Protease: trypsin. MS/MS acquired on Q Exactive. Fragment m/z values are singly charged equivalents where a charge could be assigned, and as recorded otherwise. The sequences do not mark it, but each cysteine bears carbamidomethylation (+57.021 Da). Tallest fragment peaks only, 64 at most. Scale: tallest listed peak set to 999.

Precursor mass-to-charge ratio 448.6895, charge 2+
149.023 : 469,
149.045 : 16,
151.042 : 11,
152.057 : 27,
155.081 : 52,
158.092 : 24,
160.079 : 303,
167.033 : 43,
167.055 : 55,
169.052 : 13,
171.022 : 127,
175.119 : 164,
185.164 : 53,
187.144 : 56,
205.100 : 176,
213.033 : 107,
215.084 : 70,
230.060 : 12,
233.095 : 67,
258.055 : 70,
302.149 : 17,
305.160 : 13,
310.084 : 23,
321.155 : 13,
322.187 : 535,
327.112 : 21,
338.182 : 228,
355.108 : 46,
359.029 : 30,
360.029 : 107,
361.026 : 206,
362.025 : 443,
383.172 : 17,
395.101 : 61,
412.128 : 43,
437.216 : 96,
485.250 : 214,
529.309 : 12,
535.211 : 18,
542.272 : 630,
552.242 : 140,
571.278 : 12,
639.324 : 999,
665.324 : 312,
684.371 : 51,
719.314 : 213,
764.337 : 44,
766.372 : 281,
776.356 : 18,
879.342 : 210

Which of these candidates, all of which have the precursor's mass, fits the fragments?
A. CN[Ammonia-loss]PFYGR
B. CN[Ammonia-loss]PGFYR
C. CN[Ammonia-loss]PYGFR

B
The counts of b and y ions that match are 5 for A, 8 for B and 6 for C.

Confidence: 0.90
Interpreted peaks: 639.324 y5, 542.272 y4, 338.182 y2, 485.250 y3, 719.314 y6-NH3, 175.119 y1, 258.055 b2, 395.101 b4-NH3, 355.108 b3, 412.128 b4, 158.092 y1-NH3, 327.112 a3, 302.149 internal-PGF, 321.155 y2-NH3, 230.060 a2